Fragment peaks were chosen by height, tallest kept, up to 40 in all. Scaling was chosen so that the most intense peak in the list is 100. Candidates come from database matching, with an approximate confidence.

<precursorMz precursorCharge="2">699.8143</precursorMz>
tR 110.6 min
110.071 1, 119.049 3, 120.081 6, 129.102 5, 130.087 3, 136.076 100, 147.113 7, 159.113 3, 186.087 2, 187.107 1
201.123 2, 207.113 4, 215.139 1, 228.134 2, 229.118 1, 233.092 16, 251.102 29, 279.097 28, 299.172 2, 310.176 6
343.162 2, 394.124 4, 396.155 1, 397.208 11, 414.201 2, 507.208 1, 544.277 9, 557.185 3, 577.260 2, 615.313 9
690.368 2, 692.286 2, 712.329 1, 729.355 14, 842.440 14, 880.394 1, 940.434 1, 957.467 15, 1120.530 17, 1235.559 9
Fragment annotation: 147.11 y1, 310.18 y2, 397.21 y3, 544.28 y4, 615.31 y5, 729.36 y6, 842.44 y7, 957.47 y8, 1120.53 y9, 1235.56 y10, 279.10 b2, 557.19 b4, 129.10 y1-H2O, 130.09 y1-NH3, 712.33 y6-NH3, 940.43 y8-NH3, 251.10 a2, 186.09 internal NA, 201.12 internal DL-CO, 228.13 internal LN, 229.12 internal DL, 299.17 internal LNA, 343.16 internal DLN, 394.12 internal DYD, 414.20 internal DLNA, 507.21 internal DYDL, 120.08 imm(F), 136.08 imm(Y)
Candidates:
1. YDYDLNAFSYK (prob. 99%)
Mods: none
Elemental formula: C66H87N13O21
Explained intensity: 89%
Cleavages seen: 10 of 10
Neutral mass: 1397.614 Da
Order taken from the database: none

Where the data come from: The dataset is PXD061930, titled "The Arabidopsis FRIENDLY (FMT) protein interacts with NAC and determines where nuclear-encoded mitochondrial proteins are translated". The biological source of the sample is Arabidopsis thaliana. The peptides result from digestion with trypsin. MS used: Q Exactive Plus.